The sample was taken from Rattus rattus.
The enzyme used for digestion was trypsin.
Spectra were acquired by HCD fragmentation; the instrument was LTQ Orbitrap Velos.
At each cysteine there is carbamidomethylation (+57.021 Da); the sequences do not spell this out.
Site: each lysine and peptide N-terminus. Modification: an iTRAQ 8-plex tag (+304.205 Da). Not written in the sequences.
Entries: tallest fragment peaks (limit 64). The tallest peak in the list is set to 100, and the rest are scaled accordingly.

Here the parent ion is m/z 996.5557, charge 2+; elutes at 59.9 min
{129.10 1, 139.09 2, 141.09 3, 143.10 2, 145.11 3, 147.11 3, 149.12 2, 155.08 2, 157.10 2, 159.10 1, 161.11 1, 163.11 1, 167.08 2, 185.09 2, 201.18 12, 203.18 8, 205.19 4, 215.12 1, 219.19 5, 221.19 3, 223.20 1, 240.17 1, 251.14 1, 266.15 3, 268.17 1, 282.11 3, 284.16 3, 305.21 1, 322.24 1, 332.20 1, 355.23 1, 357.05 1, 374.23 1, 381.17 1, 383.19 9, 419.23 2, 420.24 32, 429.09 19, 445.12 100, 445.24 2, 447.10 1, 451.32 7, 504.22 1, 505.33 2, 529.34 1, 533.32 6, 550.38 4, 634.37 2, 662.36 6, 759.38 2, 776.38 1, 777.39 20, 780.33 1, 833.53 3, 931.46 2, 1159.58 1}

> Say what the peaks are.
{"y1": 451.32, "y2": 550.38, "y5": 833.53, "b1": 420.24, "b2": 533.32, "b3": 662.36, "b4": 777.39, "b6": 931.46, "b8": 1159.58, "b4-H2O": 759.38, "a2": 505.33, "a3": 634.37, "PSV-H2O internal": 266.15, "PGI internal": 268.17, "PSV internal": 284.16, "DPGI internal": 383.19, "cleaved tag": 305.21}

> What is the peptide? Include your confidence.
DLEDPGIDPSVVK
Confidence: 99%

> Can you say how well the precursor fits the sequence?
Compared with the calculated m/z (996.5591), the error amounts to -3.4 ppm.

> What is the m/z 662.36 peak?
Assignment for m/z 662.36: b3, i.e. the first 3 residues (DLE), charge 1+.